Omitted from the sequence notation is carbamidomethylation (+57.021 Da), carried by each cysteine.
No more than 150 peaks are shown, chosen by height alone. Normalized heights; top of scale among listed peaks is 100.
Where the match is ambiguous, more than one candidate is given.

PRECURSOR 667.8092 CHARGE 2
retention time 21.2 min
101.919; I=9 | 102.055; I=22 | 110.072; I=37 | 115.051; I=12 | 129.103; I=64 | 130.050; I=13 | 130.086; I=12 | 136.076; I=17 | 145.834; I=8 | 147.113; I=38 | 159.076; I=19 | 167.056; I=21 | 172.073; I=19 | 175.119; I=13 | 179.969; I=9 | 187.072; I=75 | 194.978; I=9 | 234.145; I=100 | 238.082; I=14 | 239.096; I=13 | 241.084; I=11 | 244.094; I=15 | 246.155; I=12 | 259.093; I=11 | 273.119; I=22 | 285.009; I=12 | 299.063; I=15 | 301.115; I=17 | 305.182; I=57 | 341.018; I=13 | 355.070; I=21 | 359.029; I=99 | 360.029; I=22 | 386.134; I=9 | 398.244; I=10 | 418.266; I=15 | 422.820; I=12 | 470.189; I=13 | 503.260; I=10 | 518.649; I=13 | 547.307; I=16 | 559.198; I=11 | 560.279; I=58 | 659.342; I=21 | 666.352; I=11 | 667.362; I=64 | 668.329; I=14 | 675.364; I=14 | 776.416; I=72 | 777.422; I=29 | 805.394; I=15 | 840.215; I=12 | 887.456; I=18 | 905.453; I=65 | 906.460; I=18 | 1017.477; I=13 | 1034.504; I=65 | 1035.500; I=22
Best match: GGGEQ[+0.9840]ETQELASK
Conf.: 0.99
Molecular formula: C53H87N15O25
Error: +3.1 ppm
Backbone bonds with an ion: 11 of 12
Order not fixed by the main ion series: none
Explained peaks:
147.113 y1+
234.145 y2+
305.182 y3+
418.266 y4+
547.307 y5+
675.364 y6+
776.416 y7+
905.453 y8+
1034.504 y9+
115.051 b2+
172.073 b3+
301.115 b4+
559.198 b6+
129.103 y1-H2O+
130.086 y1-NH3+
887.456 y8-H2O+
1017.477 y9-NH3+
273.119 a4+
159.076 internal AS
187.072 internal GE
241.084 internal EQ[+0.9840]-H2O
244.094 internal GGE
259.093 internal EQ[+0.9840]
102.055 imm. E
777.422 y7+ M+1
906.460 y8+ M+1
1035.500 y9+ M+1

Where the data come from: The analysed material came from Homo sapiens. Protease: trypsin. Fragmentation was carried out by HCD.